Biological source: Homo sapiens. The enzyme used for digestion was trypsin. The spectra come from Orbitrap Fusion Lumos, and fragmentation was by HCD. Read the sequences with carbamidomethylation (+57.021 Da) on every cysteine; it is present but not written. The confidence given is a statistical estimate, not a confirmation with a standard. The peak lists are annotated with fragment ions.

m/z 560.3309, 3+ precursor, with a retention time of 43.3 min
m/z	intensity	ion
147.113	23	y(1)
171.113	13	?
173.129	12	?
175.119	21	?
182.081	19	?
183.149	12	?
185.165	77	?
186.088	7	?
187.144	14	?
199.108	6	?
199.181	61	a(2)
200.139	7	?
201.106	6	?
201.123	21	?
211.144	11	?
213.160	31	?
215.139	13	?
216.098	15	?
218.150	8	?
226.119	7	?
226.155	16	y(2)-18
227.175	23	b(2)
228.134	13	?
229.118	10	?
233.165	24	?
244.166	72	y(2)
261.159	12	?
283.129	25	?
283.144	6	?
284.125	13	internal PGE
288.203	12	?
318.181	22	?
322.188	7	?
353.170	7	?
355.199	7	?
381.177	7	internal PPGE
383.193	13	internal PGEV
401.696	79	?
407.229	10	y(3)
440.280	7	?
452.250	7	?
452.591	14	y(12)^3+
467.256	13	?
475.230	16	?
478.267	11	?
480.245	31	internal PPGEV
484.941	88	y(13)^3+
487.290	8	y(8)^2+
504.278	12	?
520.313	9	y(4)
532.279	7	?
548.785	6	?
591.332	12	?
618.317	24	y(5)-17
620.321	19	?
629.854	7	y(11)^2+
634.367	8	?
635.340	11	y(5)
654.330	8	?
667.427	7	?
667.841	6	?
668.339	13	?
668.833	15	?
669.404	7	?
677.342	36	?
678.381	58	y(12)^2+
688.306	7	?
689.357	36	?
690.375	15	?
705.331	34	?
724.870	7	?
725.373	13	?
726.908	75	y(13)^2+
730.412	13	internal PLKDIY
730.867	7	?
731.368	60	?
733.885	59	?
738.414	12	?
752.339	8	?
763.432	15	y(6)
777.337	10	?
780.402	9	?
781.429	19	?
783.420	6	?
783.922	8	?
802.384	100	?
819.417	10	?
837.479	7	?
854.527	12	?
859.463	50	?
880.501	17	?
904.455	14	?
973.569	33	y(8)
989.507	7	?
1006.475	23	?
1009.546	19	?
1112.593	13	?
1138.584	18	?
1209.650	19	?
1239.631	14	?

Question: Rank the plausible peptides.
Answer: ILPPGEVPLKDIYPK, near certain
Probably co-isolated: LVINTEEVFRPYAK, 3+, precursor 560.31. Ions: 213.160 = b(2), 218.150 = y(2), 478.267 = y(4), 634.367 = y(5), 880.501 = y(7), 1009.546 = y(8), 1138.584 = y(9), 1239.631 = y(10)